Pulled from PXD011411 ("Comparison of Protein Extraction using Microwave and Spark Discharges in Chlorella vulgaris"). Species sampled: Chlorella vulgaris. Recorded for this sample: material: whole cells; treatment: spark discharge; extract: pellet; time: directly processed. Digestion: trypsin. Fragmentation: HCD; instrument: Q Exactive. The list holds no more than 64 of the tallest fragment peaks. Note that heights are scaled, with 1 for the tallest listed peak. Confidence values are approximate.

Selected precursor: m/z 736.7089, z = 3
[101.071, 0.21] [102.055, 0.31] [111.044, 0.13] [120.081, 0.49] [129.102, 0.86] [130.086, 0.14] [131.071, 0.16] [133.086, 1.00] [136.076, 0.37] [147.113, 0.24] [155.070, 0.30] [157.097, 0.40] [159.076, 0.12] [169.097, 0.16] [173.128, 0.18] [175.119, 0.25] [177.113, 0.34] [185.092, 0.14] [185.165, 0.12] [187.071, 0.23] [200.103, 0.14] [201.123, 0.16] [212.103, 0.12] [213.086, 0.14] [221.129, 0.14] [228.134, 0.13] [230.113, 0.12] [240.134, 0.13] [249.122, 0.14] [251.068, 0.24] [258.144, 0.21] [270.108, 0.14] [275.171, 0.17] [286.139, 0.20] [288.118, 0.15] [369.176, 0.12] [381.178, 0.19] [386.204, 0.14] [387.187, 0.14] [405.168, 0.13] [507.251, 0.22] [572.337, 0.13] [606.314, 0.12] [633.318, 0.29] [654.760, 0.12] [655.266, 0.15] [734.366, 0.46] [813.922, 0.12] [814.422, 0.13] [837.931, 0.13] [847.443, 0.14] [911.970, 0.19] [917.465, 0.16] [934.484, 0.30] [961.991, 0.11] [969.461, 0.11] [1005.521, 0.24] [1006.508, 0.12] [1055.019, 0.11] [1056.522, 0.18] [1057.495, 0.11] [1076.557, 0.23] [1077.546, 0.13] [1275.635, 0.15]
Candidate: VGETFEAAKAQAASLTGTAEQK
Estimated confidence: almost certain, 99%
Formula: C94H154N26O35 | Theoretical neutral mass: 2207.1070 Da | Mass error: -1.0 ppm | Share of listed intensity explained: 55% | Cleavages seen: 13 of 21 | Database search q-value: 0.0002 | Measured neutral mass: 2207.105 Da
Peak assignments:
* 101.07 = imm. Q
* 102.06 = imm. E
* 120.08 = imm. F
* 129.10 = a(2)
* 130.09 = y(1)-NH3
* 147.11 = y(1)
* 157.10 = b(2)
* 159.08 = internal AS
* 173.13 = internal SL-CO
* 187.07 = internal GE
* 200.10 = internal AQ
* 201.12 = internal SL
* 212.10 = internal AAS-H2O
* 221.13 = internal TF-CO
* 230.11 = internal AAS
* 249.12 = internal TF
* 258.14 = a(3)
* 270.11 = internal GET-H2O
* 275.17 = y(2)
* 286.14 = b(3)
* 288.12 = internal GET
* 369.18 = b(4)-H2O
* 386.20 = y(3)-H2O
* 387.19 = b(4)
* 633.32 = y(6)
* 734.37 = y(7)
* 837.93 = y(17)++
* 847.44 = y(8)
* 934.48 = y(9)
* 961.99 = y(19)++
* 1005.52 = y(10)
* 1055.02 = y(21)++
* 1076.56 = y(11)